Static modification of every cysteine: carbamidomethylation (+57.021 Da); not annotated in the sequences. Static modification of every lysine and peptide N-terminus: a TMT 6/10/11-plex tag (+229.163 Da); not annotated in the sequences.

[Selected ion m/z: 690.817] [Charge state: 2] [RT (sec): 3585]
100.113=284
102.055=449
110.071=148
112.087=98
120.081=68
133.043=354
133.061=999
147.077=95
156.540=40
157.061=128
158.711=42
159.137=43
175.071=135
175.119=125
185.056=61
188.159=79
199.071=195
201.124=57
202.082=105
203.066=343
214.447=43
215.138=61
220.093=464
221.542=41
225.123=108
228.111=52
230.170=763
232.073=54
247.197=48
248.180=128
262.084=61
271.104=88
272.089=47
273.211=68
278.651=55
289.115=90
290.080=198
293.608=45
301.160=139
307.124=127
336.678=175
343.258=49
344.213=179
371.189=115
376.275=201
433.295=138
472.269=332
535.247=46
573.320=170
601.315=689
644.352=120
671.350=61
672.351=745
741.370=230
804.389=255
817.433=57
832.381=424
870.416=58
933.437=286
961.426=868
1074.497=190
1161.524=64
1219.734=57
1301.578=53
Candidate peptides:
#1 NQEACELSSN (prob. 99%)
Monoisotopic mass: 1379.6190 Da | Explained intensity: 68% | Bonds covered: 9 of 9 | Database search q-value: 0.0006 | Precursor neutral mass: 1379.619 Da | Stretches of unproven order: none
Annotation: {"133.061": "y1", "220.093": "y2", "307.124": "y3", "344.213": "b1", "472.269": "b2", "601.315": "b3", "672.351": "b4", "832.381": "b5", "961.426": "b6", "202.082": "y2-H2O", "203.066": "y2-NH3", "289.115": "y3-H2O", "573.320": "a3", "644.352": "a4", "804.389": "a5", "147.077": "int SS-CO", "157.061": "int SS-H2O", "175.071": "int SS", "201.124": "int LS", "232.073": "int AC", "262.084": "int CE-CO", "290.080": "int CE", "102.055": "imm E", "133.043": "imm C(cam)", "230.170": "cleaved tag"}

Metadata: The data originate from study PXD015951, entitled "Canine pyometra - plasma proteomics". The sample was obtained from Canis lupus familiaris. Conditions of this sample: material: blood plasma. The digest was prepared with trypsin. Measurements were performed with Q Exactive Plus as the instrument.